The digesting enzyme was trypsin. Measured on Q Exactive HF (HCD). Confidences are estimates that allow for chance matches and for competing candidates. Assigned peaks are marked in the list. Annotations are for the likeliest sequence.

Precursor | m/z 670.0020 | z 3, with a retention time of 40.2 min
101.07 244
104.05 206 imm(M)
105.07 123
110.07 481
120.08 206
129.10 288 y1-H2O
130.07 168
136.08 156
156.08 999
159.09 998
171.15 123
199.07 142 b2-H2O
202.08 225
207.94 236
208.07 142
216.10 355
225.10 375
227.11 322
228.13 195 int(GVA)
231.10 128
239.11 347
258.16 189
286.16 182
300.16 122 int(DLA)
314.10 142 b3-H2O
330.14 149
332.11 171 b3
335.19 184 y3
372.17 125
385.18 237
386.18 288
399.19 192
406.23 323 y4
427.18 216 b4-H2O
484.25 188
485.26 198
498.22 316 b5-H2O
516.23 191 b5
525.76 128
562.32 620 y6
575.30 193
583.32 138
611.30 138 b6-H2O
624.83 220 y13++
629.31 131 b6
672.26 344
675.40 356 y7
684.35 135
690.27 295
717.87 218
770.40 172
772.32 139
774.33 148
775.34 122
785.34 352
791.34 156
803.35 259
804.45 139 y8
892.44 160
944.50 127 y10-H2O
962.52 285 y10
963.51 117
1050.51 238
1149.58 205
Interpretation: ESDLALMTNAGTEIGVASTK, probability 99%
Formula: C83H142N22O33S
Calculated mass: 2006.9830 Da
Bond coverage: 10 of 19